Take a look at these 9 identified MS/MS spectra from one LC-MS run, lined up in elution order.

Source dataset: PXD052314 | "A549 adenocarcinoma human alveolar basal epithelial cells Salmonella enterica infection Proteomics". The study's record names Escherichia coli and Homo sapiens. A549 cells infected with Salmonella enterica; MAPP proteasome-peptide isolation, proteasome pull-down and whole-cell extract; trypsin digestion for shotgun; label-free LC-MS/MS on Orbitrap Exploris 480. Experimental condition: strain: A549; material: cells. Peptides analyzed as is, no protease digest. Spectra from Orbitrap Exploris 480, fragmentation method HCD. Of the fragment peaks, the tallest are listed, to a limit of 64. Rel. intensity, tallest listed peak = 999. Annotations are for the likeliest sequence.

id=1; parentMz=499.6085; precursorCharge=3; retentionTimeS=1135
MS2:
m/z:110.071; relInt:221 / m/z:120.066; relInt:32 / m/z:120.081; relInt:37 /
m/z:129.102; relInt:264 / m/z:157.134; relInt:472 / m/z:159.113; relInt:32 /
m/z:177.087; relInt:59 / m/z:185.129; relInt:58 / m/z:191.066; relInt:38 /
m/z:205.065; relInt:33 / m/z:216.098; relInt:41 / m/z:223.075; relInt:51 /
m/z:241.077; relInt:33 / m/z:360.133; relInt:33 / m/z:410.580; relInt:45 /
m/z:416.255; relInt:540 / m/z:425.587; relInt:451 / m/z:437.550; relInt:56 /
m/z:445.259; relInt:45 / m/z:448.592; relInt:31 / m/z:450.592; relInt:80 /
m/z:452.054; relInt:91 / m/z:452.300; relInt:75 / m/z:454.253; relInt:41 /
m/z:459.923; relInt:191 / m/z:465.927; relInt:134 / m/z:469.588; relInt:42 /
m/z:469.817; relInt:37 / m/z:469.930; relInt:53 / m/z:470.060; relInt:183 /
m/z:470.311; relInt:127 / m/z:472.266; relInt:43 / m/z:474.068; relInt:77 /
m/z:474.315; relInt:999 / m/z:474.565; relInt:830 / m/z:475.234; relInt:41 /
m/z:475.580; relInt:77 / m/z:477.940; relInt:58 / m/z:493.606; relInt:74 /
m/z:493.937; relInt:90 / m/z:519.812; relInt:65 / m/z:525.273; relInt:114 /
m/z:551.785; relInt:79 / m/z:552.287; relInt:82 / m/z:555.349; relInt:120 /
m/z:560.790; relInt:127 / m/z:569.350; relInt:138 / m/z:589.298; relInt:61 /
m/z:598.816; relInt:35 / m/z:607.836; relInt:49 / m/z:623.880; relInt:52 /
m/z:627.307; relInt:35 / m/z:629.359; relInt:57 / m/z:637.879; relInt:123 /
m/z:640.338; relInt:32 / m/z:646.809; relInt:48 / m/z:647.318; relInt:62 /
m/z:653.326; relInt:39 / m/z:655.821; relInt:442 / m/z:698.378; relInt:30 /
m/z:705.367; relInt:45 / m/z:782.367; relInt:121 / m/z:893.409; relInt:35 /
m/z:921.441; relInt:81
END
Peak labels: 110.071 [imm(H)], 120.066 [y_1], 205.065 [y_2-H2O], 223.075 [y_2], 360.133 [y_3], 493.606 [precursor-H2O 3+], 493.937 [precursor-NH3 3+], 519.812 [b_9 2+], 569.350 [b_10 2+], 629.359 [b_11-NH3 2+], 637.879 [b_11 2+]
Assignment: GIRRNEKIAVHCT (prob. 90%)
Precursor mass error: -0.3 ppm
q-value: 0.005

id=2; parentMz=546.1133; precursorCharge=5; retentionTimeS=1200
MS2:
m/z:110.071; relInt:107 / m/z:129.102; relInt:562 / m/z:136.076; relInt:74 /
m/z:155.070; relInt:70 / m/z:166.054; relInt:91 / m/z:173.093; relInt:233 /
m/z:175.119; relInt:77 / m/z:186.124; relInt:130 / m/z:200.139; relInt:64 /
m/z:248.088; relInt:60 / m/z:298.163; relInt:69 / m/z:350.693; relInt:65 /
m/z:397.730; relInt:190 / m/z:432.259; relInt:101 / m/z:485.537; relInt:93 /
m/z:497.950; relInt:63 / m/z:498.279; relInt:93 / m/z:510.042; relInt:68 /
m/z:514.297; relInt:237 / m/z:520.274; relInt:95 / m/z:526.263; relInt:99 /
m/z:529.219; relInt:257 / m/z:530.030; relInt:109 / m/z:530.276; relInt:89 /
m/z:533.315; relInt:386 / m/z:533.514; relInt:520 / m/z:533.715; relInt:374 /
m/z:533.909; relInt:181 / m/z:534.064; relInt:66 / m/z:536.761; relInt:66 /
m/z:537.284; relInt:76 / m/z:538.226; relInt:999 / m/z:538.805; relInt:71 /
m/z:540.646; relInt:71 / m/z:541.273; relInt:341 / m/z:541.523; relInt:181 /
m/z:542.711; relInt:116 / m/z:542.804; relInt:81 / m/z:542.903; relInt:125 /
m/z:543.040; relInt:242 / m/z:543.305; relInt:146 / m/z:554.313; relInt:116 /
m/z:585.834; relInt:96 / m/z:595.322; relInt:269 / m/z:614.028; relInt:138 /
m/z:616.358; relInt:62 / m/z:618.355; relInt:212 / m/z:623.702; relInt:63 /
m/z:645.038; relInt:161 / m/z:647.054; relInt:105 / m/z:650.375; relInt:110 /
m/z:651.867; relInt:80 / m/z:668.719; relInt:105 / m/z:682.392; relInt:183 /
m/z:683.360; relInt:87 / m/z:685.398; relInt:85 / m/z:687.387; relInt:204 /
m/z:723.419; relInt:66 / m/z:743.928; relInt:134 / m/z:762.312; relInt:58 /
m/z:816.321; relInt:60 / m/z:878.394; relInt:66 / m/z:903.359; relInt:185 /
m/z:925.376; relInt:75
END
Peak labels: 110.071 [imm(H)], 136.076 [imm(Y)], 175.119 [y_1], 298.163 [y_4 2+], 397.730 [y_6 2+], 432.259 [y_3], 497.950 [b_14 3+], 526.263 [b_10 2+], 533.315 [precursor-CH4SO 5+], 533.514 [precursor-CH4SO 5+ 13C], 533.715 [precursor-CH4SO 5+ 13C2], 540.646 [b_15 3+], 542.711 [precursor-NH3 5+], 554.313 [y_9 2+], 595.322 [y_4], 618.355 [y_10 2+], 645.038 [b_18 3+], 668.719 [b_19 3+], 682.392 [precursor 4+], 723.419 [y_5]
Assignment: (ac)-M(ox)HRRGVGAGAIAKKKLAEAKYKER (prob. 90%)
Precursor mass error: +0.6 ppm
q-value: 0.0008

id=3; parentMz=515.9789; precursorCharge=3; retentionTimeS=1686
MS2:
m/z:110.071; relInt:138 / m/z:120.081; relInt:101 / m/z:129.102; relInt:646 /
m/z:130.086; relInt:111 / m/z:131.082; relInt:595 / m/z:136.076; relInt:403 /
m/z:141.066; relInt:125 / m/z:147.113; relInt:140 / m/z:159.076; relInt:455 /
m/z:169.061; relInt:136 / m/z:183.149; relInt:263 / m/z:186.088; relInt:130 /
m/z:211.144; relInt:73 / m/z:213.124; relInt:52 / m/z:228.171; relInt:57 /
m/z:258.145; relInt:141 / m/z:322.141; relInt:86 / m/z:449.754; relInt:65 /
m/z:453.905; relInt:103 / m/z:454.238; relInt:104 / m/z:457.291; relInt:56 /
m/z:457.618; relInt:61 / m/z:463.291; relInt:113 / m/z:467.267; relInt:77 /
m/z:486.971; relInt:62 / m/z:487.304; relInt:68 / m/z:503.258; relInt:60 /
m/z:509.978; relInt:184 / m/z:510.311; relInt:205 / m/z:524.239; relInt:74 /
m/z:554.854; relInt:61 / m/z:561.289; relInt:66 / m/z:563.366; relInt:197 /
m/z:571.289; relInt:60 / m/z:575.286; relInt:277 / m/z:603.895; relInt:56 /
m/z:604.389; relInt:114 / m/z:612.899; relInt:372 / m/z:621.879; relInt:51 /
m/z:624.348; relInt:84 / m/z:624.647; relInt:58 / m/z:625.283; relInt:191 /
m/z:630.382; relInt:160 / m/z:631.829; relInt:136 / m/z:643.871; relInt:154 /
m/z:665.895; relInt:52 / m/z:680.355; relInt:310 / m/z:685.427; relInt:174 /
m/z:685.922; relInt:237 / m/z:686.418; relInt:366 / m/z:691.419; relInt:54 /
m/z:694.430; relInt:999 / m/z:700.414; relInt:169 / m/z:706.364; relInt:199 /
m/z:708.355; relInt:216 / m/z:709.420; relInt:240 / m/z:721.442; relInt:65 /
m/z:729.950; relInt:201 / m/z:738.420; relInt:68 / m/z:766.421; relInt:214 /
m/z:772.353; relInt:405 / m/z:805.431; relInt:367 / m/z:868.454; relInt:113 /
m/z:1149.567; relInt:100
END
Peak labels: 129.102 [y_1-H2O], 130.086 [y_1-NH3], 131.082 [a_2], 136.076 [imm(Y)], 141.066 [b_2-H2O], 147.113 [y_1], 159.076 [b_2], 322.141 [b_3], 463.291 [y_12 3+], 486.971 [y_13 3+], 487.304 [y_13 3+ 13C], 509.978 [precursor-H2O 3+], 510.311 [precursor-H2O 3+ 13C], 554.854 [y_10-NH3 2+], 563.366 [y_10 2+], 603.895 [y_11-H2O 2+], 604.389 [y_11-NH3 2+], 612.899 [y_11 2+], 643.871 [b_12 2+], 685.427 [y_12-H2O 2+], 685.922 [y_12-NH3 2+], 686.418 [y_12-NH3 2+ 13C], 694.430 [y_12 2+], 700.414 [b_13 2+], 721.442 [y_13-NH3 2+], 729.950 [y_13 2+]
Assignment: SAYVGRLSARPKLK (prob. 90%)
Precursor mass error: -0.1 ppm
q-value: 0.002
Apparently also in the isolation window: TGVFTTM(ox)EK, 2+, precursor 515.25. Ions: 258.145 [b_3], 524.239 [y_4], 625.283 [y_5], 772.353 [y_6]

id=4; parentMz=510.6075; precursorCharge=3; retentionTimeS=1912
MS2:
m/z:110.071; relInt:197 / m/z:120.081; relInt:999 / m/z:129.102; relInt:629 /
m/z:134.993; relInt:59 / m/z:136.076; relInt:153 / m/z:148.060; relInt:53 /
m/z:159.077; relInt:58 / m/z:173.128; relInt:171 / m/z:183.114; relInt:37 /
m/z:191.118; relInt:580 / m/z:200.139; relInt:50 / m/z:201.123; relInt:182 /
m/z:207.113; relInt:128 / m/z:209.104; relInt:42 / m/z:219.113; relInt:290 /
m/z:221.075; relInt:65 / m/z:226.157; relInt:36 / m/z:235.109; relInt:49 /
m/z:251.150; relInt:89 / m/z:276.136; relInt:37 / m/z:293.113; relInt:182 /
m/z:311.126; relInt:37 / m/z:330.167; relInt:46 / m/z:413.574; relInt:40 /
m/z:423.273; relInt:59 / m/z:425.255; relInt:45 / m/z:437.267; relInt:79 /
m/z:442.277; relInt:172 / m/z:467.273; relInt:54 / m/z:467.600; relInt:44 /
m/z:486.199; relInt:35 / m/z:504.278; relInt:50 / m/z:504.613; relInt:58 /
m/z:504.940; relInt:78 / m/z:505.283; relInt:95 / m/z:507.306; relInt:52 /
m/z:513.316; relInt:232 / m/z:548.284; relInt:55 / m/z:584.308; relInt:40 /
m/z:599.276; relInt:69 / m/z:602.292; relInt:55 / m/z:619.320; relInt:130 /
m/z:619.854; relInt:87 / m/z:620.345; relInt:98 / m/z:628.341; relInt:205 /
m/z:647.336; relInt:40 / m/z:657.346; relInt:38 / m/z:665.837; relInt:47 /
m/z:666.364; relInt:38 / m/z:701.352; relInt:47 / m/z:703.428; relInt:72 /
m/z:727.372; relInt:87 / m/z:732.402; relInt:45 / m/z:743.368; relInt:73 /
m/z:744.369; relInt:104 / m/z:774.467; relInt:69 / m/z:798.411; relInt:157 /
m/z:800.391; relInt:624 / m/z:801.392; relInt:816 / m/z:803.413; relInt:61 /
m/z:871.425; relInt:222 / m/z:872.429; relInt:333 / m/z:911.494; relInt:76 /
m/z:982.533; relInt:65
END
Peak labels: 110.071 [imm(H)], 136.076 [imm(Y)], 183.114 [b_2-NH3], 200.139 [b_2], 221.075 [y_2], 486.199 [y_5], 548.284 [b_5], 584.308 [y_12 2+], 599.276 [y_6], 602.292 [b_6-NH3], 619.320 [b_6], 619.854 [b_12 2+], 665.837 [y_13 2+], 701.352 [y_14 2+], 727.372 [y_7], 732.402 [b_7], 798.411 [y_8], 911.494 [y_9], 982.533 [y_10]
Assignment: KAYGQALAKLGHASD (prob. 99%)
Precursor mass error: +0.6 ppm
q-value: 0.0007
Apparently also in the isolation window: FAGDDAPRAV, 2+, precursor 509.75. Ions: 219.113 [b_2], 276.136 [b_3], 442.277 [y_4], 513.316 [y_5], 628.341 [y_6], 743.368 [y_7], 800.391 [y_8], 871.425 [y_9]

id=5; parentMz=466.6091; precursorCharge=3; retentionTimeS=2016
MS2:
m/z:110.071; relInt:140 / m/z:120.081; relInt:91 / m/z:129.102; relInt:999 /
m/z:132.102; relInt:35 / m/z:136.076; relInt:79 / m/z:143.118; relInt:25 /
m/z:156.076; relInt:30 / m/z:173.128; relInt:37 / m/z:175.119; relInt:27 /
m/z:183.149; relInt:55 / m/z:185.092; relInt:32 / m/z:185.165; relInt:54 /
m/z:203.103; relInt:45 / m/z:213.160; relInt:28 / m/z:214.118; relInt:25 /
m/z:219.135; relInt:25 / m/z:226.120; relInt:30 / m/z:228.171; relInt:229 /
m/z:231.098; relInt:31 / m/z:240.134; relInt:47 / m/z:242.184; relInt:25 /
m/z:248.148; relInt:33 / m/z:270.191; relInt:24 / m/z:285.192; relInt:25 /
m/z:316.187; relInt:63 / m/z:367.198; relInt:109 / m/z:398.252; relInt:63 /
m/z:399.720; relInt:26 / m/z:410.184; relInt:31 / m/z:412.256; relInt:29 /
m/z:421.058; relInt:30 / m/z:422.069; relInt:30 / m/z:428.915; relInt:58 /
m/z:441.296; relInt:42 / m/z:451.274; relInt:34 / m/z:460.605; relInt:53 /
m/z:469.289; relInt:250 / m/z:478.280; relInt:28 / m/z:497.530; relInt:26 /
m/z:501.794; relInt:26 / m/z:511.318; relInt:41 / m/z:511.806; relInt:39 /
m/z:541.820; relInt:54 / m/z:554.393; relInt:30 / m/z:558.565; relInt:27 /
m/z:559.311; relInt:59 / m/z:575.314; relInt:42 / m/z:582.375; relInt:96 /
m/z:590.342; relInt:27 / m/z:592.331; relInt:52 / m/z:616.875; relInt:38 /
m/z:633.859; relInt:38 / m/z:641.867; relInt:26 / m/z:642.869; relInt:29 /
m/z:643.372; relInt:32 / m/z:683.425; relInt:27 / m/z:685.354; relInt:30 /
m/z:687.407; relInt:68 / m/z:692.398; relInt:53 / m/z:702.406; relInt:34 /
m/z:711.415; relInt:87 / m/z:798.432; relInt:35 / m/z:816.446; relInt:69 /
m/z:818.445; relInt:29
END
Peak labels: 132.102 [y_1], 219.135 [y_2], 270.191 [b_2], 316.187 [y_3], 398.252 [b_3], 399.720 [y_7-H2O 2+], 441.296 [a_4], 451.274 [b_4-H2O], 460.605 [precursor-H2O 3+], 469.289 [b_4], 541.820 [b_9 2+], 559.311 [y_5], 582.375 [b_5], 590.342 [b_10 2+], 633.859 [b_11 2+], 683.425 [a_6], 687.407 [y_6], 711.415 [b_6], 798.432 [y_7-H2O], 816.446 [y_7]
Assignment: RLQALEKDKPSL (prob. 99%)
Precursor mass error: +1.2 ppm
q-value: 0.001

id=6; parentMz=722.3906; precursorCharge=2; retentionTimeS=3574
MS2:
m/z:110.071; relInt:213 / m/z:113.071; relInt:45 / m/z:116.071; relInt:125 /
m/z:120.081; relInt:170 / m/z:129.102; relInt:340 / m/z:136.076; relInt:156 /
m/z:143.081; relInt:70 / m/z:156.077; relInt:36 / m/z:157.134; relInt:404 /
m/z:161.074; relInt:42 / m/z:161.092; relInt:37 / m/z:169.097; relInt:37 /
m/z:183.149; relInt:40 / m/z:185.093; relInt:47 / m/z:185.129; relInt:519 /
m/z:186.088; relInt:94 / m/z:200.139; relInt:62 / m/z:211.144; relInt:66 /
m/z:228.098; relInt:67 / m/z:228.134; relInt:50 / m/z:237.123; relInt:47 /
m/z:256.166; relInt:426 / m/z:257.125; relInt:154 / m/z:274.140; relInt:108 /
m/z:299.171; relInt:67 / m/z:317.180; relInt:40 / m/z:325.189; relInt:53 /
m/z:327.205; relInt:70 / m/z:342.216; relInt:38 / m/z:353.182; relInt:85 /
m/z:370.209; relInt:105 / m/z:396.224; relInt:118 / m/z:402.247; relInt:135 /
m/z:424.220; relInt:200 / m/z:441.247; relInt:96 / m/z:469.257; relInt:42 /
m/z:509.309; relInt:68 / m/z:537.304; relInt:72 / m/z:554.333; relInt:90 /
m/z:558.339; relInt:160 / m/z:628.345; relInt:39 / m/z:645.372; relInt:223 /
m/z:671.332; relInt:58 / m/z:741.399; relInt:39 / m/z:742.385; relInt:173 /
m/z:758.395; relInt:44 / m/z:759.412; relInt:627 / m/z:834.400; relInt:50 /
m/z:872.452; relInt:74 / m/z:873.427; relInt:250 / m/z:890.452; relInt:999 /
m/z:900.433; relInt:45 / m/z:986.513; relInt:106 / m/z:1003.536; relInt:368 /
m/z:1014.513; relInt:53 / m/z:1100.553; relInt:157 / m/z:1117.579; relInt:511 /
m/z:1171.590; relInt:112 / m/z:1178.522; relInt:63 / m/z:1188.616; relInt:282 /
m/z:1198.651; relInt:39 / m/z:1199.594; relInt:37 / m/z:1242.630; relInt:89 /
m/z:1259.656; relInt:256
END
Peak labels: 143.081 [int. AA], 157.134 [a_2], 185.129 [b_2], 186.088 [int. AN], 228.134 [y_2-H2O], 256.166 [b_3], 257.125 [int. AAN], 299.171 [int. ANL], 327.205 [b_4], 370.209 [int. LAAN], 402.247 [y_3], 424.220 [b_5-NH3], 441.247 [b_5], 537.304 [b_6-NH3], 554.333 [b_6], 558.339 [y_5], 628.345 [y_6-NH3], 645.372 [y_6], 741.399 [y_7-H2O], 742.385 [y_7-NH3], 759.412 [y_7], 873.427 [y_8-NH3], 890.452 [y_8], 986.513 [y_9-NH3], 1003.536 [y_9], 1100.553 [y_10-NH3], 1117.579 [y_10], 1171.590 [y_11-NH3], 1188.616 [y_11], 1198.651 [b_12], 1242.630 [y_12-NH3], 1259.656 [y_12]
Assignment: ALAANLMNSGVRLN (prob. 99%)
Precursor mass error: +0.2 ppm
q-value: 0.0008

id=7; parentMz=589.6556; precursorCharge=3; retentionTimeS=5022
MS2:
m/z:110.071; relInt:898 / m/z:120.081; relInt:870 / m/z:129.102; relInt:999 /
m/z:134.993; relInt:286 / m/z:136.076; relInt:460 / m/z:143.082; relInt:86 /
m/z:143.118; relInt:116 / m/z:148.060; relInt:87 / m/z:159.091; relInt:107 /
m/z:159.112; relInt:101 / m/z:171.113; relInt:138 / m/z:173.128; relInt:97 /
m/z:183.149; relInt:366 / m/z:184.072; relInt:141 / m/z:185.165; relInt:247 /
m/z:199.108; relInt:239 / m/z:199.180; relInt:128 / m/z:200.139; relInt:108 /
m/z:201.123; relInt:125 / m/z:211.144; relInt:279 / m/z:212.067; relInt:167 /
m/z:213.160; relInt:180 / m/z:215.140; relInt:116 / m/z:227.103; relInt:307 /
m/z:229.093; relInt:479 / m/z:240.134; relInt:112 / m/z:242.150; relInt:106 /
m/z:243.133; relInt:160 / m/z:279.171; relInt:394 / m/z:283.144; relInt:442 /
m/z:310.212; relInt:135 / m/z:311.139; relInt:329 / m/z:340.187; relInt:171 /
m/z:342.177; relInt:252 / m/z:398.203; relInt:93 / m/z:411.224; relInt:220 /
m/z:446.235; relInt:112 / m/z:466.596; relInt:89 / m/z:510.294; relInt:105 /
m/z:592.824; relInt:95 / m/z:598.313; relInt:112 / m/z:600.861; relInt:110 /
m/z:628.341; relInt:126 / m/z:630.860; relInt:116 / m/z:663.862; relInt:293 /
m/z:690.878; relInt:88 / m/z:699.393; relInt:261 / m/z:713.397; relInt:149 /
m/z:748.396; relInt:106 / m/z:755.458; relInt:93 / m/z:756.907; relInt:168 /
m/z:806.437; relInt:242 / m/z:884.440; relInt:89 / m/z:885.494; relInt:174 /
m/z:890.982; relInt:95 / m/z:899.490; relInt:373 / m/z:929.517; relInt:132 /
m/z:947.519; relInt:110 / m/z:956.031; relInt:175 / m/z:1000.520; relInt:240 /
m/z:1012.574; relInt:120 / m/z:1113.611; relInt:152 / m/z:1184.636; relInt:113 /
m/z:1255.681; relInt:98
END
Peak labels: 110.071 [imm(H)], 120.081 [imm(F)], 212.067 [b_2-NH3], 229.093 [b_2], 242.150 [int. VAA], 243.133 [y_2-H2O], 342.177 [b_3], 398.203 [y_3], 592.824 [y_10 2+], 628.341 [y_11 2+], 663.862 [y_12 2+], 713.397 [y_13 2+], 885.494 [y_7], 1000.520 [y_8], 1113.611 [y_9], 1184.636 [y_10], 1255.681 [y_11]
Assignment: NNLVAAAIDARIFHEL (prob. 99%)
Precursor mass error: -1.4 ppm
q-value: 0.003

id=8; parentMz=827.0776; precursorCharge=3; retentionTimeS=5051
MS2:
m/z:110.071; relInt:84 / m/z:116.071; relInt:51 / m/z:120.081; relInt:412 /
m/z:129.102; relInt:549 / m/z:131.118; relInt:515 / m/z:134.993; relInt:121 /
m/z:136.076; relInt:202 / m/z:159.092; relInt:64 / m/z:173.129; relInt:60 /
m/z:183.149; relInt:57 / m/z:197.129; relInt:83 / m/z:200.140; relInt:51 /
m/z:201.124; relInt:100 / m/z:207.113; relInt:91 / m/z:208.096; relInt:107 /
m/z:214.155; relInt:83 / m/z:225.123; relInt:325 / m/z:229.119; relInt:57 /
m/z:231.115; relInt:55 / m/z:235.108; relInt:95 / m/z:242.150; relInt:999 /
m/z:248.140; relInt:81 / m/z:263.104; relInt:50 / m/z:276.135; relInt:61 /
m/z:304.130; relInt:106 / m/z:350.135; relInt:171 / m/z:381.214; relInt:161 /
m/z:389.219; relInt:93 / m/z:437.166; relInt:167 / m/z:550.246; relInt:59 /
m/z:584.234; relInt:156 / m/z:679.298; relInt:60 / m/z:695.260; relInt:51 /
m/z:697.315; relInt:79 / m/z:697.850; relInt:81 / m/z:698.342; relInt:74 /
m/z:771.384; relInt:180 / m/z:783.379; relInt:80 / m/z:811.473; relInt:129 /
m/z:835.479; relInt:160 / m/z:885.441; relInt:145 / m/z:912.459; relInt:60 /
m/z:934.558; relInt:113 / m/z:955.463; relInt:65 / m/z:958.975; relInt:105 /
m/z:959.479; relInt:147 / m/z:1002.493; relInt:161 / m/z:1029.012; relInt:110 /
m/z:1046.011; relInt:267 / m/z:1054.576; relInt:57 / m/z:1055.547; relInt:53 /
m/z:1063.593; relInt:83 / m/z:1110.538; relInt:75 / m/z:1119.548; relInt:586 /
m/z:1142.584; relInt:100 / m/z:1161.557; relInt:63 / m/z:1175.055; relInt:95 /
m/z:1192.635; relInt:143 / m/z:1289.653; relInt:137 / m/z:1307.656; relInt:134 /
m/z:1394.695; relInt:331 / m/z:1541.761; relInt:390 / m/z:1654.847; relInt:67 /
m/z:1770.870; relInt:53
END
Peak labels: 120.081 [imm(F)], 136.076 [imm(Y)], 200.140 [int. KA], 201.124 [int. DI-CO], 214.155 [a_2], 225.123 [b_2-NH3], 229.119 [int. DI], 235.108 [y_2-H2O], 242.150 [b_2], 248.140 [int. QF-CO], 263.104 [int. FD], 276.135 [int. QF], 350.135 [int. SFD], 381.214 [y_3], 389.219 [b_3], 437.166 [int. SSFD], 697.850 [y_12 2+], 771.384 [y_13 2+], 835.479 [y_7], 885.441 [y_15 2+], 958.975 [y_16 2+], 959.479 [y_16 2+ 13C], 1002.493 [y_17 2+], 1046.011 [y_18 2+], 1063.593 [y_9], 1110.538 [y_19-H2O 2+], 1119.548 [y_19 2+], 1175.055 [y_20-NH3 2+], 1192.635 [y_10], 1289.653 [y_11-H2O], 1307.656 [y_11], 1394.695 [y_12], 1541.761 [y_13], 1654.847 [y_14]
Assignment: IQFSSFDIFSDEEVRQGLKAY (prob. 99%)
Precursor mass error: +1.7 ppm
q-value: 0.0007

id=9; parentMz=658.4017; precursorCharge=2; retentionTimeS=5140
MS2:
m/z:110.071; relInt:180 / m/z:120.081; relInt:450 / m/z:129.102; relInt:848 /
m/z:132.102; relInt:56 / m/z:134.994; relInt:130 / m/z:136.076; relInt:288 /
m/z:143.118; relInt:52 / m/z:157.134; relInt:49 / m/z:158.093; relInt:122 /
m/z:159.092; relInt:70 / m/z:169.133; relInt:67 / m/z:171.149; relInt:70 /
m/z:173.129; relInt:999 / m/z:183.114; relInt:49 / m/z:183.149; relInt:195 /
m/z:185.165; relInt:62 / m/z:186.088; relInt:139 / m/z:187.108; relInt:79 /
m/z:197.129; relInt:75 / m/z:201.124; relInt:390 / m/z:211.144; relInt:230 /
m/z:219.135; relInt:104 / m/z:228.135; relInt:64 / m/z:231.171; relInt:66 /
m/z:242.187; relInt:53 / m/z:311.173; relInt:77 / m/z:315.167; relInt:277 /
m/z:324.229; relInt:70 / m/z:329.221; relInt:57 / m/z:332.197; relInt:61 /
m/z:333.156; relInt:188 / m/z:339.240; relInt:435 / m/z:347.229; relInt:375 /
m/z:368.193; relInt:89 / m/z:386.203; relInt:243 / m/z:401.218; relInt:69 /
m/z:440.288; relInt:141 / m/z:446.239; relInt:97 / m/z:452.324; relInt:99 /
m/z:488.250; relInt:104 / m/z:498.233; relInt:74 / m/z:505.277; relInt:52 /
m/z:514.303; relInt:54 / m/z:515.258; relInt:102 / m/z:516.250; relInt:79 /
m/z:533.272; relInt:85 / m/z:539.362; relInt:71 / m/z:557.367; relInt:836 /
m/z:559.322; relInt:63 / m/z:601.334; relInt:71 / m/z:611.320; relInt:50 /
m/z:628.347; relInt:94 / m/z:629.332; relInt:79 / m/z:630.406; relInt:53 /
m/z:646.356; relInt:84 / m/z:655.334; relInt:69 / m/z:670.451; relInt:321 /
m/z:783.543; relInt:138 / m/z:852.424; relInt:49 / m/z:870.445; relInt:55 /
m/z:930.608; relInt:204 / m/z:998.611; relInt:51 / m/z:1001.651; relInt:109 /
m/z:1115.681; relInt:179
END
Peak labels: 120.081 [imm(F)], 158.093 [int. NA-CO], 173.129 [a_2], 183.114 [b_2-H2O], 183.149 [int. LP-CO], 186.088 [int. NA], 201.124 [b_2], 211.144 [int. LP], 219.135 [y_2], 228.135 [int. LN], 242.187 [int. IK], 315.167 [b_3], 324.229 [int. LLP], 329.221 [y_3-H2O], 332.197 [int. AFL], 333.156 [int. NAF], 339.240 [int. PIK], 347.229 [y_3], 368.193 [b_4-H2O], 386.203 [b_4], 440.288 [int. PIKT], 446.239 [int. LNAF], 452.324 [int. LPIK], 505.277 [a_5], 515.258 [b_5-H2O], 516.250 [b_5-NH3], 533.272 [b_5], 539.362 [y_5-H2O], 557.367 [y_5], 628.347 [b_6-H2O], 629.332 [b_6-NH3], 646.356 [b_6], 670.451 [y_6], 783.543 [y_7], 930.608 [y_8], 1001.651 [y_9], 1115.681 [y_10]
Assignment: SLNAFLLPIKTV (prob. 99%)
Precursor mass error: -1.7 ppm
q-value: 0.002